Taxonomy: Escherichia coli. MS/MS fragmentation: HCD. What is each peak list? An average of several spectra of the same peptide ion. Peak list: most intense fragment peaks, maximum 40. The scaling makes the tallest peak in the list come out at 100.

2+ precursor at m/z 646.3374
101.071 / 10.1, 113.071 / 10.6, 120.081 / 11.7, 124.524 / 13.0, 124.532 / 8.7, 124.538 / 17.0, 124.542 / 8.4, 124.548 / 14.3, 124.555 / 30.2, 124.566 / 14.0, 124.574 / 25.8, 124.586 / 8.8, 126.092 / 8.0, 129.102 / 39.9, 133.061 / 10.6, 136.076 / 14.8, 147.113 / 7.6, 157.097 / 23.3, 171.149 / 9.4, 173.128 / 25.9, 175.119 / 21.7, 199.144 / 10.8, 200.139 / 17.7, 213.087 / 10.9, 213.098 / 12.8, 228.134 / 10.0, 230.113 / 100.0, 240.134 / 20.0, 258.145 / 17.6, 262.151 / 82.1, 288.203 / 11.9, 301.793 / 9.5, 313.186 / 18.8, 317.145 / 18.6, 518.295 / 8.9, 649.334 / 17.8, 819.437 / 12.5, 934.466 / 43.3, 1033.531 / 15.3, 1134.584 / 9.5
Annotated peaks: a2 (129.102), b2 (157.097), y1 (175.119), b3-18 (240.134), y5 (649.334), b3 (258.145), y2 (288.203), y4 (518.295)
Rank 1: GVTVDK(+43.01)MTELR (very high)
Molecular formula: C53H94N16O19S
Matched intensity: 21%
Protein: Large ribosomal subunit protein uL10 (rplJ, P0A7J3)
Location: 32-42
Protein's organism: Escherichia coli